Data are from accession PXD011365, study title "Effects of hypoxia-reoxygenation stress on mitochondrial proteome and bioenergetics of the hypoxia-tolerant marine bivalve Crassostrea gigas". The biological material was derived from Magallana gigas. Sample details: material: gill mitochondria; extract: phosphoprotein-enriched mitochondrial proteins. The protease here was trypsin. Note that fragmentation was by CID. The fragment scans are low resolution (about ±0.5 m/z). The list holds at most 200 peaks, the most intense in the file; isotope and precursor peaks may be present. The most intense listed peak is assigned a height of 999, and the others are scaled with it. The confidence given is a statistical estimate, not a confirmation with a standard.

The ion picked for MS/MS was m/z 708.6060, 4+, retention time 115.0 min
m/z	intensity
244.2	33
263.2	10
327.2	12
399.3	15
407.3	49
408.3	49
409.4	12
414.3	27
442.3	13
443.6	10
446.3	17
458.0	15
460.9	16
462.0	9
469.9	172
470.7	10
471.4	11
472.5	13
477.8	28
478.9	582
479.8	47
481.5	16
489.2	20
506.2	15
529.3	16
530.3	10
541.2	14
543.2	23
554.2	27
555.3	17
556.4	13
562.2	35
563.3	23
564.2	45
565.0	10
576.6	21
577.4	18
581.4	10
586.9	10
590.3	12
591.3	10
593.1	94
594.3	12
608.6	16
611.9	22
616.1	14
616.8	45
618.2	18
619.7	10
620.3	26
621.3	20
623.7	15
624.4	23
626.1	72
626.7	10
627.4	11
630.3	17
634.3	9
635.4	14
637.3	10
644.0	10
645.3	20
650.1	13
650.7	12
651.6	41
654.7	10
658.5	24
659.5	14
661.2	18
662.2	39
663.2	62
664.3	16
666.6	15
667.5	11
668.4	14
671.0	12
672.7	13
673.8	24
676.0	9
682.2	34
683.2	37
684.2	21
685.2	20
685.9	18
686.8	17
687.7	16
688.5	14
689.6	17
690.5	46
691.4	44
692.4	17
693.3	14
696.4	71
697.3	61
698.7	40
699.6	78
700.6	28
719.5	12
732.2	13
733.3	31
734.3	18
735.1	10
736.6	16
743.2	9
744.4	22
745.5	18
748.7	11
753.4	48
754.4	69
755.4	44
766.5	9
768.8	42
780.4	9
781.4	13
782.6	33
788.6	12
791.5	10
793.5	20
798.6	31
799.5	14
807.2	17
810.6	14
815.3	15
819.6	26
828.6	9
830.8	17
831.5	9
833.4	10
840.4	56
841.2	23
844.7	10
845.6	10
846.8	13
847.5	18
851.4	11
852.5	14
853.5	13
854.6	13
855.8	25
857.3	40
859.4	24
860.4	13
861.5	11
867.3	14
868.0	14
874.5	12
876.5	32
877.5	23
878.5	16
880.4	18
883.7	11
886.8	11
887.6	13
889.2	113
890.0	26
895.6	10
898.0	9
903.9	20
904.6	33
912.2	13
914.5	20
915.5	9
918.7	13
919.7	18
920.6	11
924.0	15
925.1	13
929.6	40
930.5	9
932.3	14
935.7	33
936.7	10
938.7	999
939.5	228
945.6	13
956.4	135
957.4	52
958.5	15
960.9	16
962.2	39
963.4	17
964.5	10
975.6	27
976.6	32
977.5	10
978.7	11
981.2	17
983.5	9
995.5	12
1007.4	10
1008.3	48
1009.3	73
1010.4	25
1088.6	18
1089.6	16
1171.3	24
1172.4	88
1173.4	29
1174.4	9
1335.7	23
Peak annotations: 414.3 y4; 744.4 y7; 859.4 y8; 956.4 y9; 478.9 y9 2+; 935.7 y17 2+; 1171.3 y21 2+; 1335.7 b11; 840.4 b14 2+; 889.2 b15 2+; 593.1 b15 3+; 938.7 b16 2+; 469.9 y9-H2O 2+; 860.4 y8 isotope; 957.4 y9 isotope
ID: DFLDDKVEPYLKSEPVPDNTDAPVK, 99%
Modified residues: none
Elemental formula: C127H195N29O44
Theoretical neutral mass: 2830.3913 Da
Precursor mass error: +1.3 ppm
Matched intensity: 37%
Bonds covered: 9 of 24
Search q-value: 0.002
Neutral mass: 2830.395 Da